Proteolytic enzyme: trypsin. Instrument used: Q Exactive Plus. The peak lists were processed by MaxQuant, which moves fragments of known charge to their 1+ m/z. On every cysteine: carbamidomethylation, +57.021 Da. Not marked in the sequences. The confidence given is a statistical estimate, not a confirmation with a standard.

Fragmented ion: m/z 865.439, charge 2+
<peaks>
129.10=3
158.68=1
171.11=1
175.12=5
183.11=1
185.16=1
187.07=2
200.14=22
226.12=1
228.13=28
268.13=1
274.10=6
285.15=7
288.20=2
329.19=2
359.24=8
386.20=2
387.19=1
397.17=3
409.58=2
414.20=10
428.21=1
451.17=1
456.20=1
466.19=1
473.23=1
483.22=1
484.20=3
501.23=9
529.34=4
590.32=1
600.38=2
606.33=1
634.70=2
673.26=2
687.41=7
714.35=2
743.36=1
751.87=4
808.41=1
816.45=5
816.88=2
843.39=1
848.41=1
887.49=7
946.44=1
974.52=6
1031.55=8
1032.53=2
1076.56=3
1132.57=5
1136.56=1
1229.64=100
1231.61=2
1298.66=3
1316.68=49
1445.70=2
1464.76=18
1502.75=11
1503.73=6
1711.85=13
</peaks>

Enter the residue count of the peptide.
It has 18 residues.

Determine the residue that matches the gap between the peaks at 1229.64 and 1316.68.
Taking the difference yields 87.04, in agreement with serine (S), residue mass 87.03.

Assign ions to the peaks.
- 1229.64: y13
- 1316.68: y14
- 228.13: b2
- 200.14: a2
- 1502.75: y16
- 414.20: b4
- 501.23: b5
- 1031.55: y11
- 359.24: y3
- 285.15: b3
- 687.41: y7
- 887.49: y9
- 974.52: y10
- 274.10: internal GES
- 175.12: y1
- 816.45: y8
- 529.34: y5
- 751.87: y16++
- 484.20: b5-NH3
- 397.17: b4-NH3
- 1298.66: y14-H2O
- 386.20: a4
- 288.20: y2
- 187.07: internal GE
- 1445.70: y15
- 600.38: y6
- 808.41: y17++
- 483.22: b5-H2O
- 171.11: internal LG
- 843.39: b9
- 606.33: y13-H2O++
- 268.13: b3-NH3
- 473.23: a5
- 743.36: y16-NH3++
- 387.19: internal LGES

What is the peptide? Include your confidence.
* NLGESPTGSAESAGIALR [99%]

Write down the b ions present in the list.
b2, b3, b4, b5 and b9.

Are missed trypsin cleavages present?
No.

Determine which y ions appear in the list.
y1, y2, y3, y5, y6, y7, y8, y9, y10, y11, y13, y14, y15, y16 and y17.

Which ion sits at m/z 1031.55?
The ion observed at m/z 1031.55 is y11. It represents the last 11 residues (GSAESAGIALR), charge 1+.